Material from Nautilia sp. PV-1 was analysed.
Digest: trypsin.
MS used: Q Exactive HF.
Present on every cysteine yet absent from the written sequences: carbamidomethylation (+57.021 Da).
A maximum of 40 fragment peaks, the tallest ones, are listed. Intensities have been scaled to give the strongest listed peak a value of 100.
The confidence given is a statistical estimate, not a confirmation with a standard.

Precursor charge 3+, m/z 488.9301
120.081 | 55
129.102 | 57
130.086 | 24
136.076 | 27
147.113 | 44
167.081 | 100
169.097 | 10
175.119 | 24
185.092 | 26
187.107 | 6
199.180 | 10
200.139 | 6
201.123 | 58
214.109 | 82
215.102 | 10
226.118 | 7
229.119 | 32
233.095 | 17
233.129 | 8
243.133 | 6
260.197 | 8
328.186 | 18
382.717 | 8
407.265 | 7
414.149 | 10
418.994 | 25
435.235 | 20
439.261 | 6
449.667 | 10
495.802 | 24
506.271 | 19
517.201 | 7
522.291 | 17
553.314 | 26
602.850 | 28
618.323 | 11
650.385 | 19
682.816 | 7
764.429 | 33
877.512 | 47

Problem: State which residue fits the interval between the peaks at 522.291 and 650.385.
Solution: The residue matching the gap of 128.094 is lysine (K), residue mass 128.095.

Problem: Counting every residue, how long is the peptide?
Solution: 12 amino acid residues.

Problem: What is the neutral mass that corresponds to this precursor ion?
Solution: It comes to 1463.768 Da, via (m/z − 1.00728) × 3.

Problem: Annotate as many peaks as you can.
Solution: [(147.113, "y1"), (260.197, "y2"), (407.265, "y3"), (522.291, "y4"), (650.385, "y5"), (764.429, "y6"), (382.717, "y6^2+"), (877.512, "y7"), (439.261, "y7^2+"), (495.802, "y8^2+"), (553.314, "y9^2+"), (602.850, "y10^2+"), (129.102, "y1-H2O"), (130.086, "y1-NH3"), (233.095, "a2"), (328.186, "int(VDI)"), (120.081, "immonium F")]

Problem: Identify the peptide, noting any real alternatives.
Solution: EMVDILNKDFLK (99%)

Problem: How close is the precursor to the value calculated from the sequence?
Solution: The computed m/z is 488.9304; the error is therefore -0.6 ppm.

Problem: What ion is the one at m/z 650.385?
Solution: Ion y5 is the peak at m/z 650.385: the last 5 residues (KDFLK), charge 1+.

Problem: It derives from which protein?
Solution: Malate dehydrogenase (mdh, B9L5I9, Nautilia profundicola), residues 302 to 313.

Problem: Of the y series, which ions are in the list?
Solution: y1, y2, y3, y4, y5, y6, y7, y8, y9 and y10.